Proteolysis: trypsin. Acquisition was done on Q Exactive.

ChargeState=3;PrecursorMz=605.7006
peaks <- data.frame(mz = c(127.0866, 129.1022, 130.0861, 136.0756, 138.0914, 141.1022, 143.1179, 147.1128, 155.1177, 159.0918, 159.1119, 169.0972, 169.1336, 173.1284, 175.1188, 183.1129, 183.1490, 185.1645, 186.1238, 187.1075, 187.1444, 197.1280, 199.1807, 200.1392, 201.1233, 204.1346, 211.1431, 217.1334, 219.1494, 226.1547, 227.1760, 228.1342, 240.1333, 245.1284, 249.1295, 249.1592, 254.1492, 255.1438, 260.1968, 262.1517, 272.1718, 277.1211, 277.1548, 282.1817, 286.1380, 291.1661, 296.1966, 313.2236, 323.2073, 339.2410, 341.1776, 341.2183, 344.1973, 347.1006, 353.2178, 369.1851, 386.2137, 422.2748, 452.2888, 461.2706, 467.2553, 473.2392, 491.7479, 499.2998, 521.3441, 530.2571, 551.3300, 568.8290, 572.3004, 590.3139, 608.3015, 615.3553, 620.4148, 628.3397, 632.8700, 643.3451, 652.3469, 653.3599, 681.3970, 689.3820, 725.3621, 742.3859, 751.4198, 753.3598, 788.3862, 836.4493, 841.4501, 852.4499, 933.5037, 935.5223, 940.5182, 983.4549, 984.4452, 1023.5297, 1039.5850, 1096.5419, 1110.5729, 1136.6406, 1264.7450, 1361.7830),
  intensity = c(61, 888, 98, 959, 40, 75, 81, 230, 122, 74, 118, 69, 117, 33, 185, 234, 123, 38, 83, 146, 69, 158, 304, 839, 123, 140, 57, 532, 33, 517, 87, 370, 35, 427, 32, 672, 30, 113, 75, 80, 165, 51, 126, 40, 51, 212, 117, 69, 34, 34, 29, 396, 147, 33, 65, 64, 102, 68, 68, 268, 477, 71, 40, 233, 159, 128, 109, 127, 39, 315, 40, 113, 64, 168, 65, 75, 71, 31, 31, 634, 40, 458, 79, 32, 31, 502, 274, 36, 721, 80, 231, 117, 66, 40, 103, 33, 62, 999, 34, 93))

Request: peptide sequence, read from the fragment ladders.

From precursor m/z 605.7006 and charge 3+, the neutral mass comes to 1814.080 Da.

y series (read from the C-terminus; start 19.018, water plus a proton):
y1 175.1188: +156.1010 = R
y2 272.1718: +97.0530 = P
y3 386.2137: +114.0419 = N
y4 499.2998: +113.0861 = L/I
y5 628.3397: +129.0399 = E
y6 742.3859: +114.0462 = N
y7 841.4501: +99.0642 = V
y8 940.5182: +99.0681 = V
y9 1039.5850: +99.0668 = V
y10 1136.6406: +97.0556 = P
y11 1264.7450: +128.1044 = K
y12 1361.7830: +97.0380 = P
MH+ minus the last y ion: 453.30 = an unread stretch

The b-ion series, read from the N-terminus, with a start of 1.007 (one proton):
b2 228.1342: +227.1269 = a gap consistent with A + R, or L/I + N, or Q + V
b3 341.2183: +113.0841 = L/I

Across the two ladders, b 341.2183 to the complement of y 1361.7830: 113.09 = L/I

Together the steps give [227.1269 Da]LLPKPVVVNELNPR, with each open stretch written as its mass. I and L are not distinguished.

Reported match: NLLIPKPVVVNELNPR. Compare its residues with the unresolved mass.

The gap of 227.1269 is NL, calculated 227.127.
Whole peptide: calculated 1814.078 Da, measured 1814.080.

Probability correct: 0.99
Labelled peaks: y1 (175.12), a2 (200.14), b2 (228.13), y2-17 (255.14), y2 (272.17), int. PVV (296.20), a3 (313.22), b3-18 (323.21), int. IPK (339.24), b3 (341.22), y3-17 (369.19), y3 (386.21), int. PKPV (422.27), y4 (499.30), int. PKPVV (521.34), y10^2 (568.83), int. PKPVVV (620.41), y5 (628.34), y11^2 (632.87), y12^2 (681.40), y6-17 (725.36), y6 (742.39), y7 (841.45), y8 (940.52), y9 (1039.59), y10 (1136.64), y11 (1264.75), y12 (1361.78)
Likely also present: IYPFVEGISGK, 2+, precursor 605.33. Ions: y1 (147.11), y2 (204.13), b2 (277.15), y3 (291.17), y5 (461.27), y6 (590.31), y7 (689.38), y8 (836.45), y9 (933.50)